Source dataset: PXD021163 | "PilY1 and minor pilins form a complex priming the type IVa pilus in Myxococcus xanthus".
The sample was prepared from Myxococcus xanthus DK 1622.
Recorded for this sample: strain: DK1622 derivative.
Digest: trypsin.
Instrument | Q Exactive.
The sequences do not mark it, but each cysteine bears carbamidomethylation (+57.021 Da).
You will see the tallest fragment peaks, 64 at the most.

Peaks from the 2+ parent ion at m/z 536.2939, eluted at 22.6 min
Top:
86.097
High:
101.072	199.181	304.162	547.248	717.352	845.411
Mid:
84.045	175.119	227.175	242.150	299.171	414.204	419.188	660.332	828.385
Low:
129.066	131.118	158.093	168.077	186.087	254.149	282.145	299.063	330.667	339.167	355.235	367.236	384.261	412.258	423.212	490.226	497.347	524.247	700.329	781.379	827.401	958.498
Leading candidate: ILQGLGADER
Confidence: 0.99
Calculated monoisotopic mass: 1070.5720 Da
From protein: Efflux transporter, RND family, MFP subunit (MXAN_2968, Q1D846)
Protein positions: 345-354
Taxon: Myxococcus xanthus
Residues the ladder does not order: none
Marked peaks: immonium E-H2O (84.045); immonium L/I (86.097); immonium Q (101.072); internal GA (129.066); y(1)-NH3 (158.093); y(1) (175.119); internal QG (186.087); a(2) (199.181); b(2) (227.175); internal LQ (242.150); internal LQG (299.171); y(2) (304.162); y(6)^2 (330.667); b(3) (355.235); a(4) (384.261); b(4) (412.258); y(8)-H2O^2 (414.204); y(3) (419.188); y(8)^2 (423.212); y(4) (490.226); y(5) (547.248); y(6) (660.332); y(7)-NH3 (700.329); y(7) (717.352); y(8)-H2O (827.401); y(8)-NH3 (828.385); y(8) (845.411); y(9) (958.498)